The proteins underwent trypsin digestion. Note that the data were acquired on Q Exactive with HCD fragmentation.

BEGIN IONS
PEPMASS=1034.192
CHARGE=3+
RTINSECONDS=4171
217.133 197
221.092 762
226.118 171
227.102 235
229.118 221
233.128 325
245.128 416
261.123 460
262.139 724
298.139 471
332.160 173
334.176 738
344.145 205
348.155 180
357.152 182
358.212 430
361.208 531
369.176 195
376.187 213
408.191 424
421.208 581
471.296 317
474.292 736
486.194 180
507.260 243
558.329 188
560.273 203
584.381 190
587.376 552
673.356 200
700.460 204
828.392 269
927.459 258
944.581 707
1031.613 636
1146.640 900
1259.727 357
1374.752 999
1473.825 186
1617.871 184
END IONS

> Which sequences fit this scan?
{"GYLSPYFVNNQEAGSVDLDSPFILLVDK": "99%"}

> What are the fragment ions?
1374.752 → y12
1146.640 → y10
221.092 → b2
334.176 → b3
474.292 → y4
262.139 → y2
944.581 → y8
1031.613 → y9
421.208 → b4
587.376 → y5
361.208 → y3
261.123 → internal-PY
358.212 → internal-PFI
408.191 → internal-PYF
245.128 → internal-PF
1259.727 → y11
233.128 → internal-PY-CO
471.296 → internal-PFIL
828.392 → b7
927.459 → b8
507.260 → internal-PYFV
229.118 → internal-DL
344.145 → internal-DLD
700.460 → y6
217.133 → internal-PF-CO
584.381 → internal-PFILL
1473.825 → y13
1617.871 → y15
357.152 → internal-NNQ
348.155 → internal-SPY
486.194 → internal-NNQE
332.160 → internal-SPF

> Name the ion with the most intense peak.
The peak at m/z 1374.752 is assigned to y12, which represents the last 12 residues (DLDSPFILLVDK), charge 1+.

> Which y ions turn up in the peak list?
y2, y3, y4, y5, y6, y8, y9, y10, y11, y12, y13 and y15.